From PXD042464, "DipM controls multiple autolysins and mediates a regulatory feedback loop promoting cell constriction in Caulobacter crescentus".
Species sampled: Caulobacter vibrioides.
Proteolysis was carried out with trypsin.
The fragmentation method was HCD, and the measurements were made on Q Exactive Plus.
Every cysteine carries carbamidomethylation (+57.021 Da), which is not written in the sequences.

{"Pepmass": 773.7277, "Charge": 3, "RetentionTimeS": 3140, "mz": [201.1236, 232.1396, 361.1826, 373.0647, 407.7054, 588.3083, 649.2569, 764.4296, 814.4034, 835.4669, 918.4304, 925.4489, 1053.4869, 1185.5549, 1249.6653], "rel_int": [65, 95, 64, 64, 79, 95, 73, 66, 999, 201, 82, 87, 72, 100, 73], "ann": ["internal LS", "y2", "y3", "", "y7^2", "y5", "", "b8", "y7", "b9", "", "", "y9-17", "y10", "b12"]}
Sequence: LPLSPGAQAWLDQQPEQVEGR
How sure: fairly confident
Modifications: none
Matched intensity: 86%
Backbone bonds with an ion: 8 of 20
Source protein: Thiamine-monophosphate kinase (thiL, Q9A8J2)
Organism: Caulobacter vibrioides
Order taken from the database: L1-Q8, W10-L11, P15-E16, Q17-V18, G20-R21